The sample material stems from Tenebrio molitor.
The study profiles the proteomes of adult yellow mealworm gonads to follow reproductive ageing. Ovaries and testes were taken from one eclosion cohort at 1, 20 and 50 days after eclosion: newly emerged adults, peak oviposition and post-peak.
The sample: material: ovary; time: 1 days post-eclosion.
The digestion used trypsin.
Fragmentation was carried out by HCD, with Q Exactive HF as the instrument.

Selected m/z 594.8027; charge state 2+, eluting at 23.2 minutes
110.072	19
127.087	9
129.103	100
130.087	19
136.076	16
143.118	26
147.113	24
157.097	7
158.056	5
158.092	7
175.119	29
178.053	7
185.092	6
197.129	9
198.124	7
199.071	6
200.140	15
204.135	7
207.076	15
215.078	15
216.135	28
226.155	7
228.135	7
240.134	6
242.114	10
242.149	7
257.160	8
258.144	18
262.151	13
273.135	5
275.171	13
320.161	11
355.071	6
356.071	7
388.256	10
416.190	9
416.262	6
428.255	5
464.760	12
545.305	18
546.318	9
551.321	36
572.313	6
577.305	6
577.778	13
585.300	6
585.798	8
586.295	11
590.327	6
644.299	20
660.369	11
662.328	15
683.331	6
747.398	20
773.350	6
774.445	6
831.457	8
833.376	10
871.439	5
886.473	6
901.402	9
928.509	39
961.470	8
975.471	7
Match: [Carbamidomethyl]-RSDLDEQLR
Confidence in the match: 60%
Other possibilities: RSD[Carbamidomethyl]LDEQLR 10%; none of these 30%
The fragments leave the site open.
Precursor neutral mass: 1187.591 Da
Matched peaks for the leading candidate:
  158.092 y1-17
  175.119 y1
  416.190 b3
  416.262 y3
  545.305 y4
  585.798 precursor-18(2+)
  586.295 precursor-17(2+)
  644.299 b5
  773.350 b6
  901.402 b7
  975.471 y8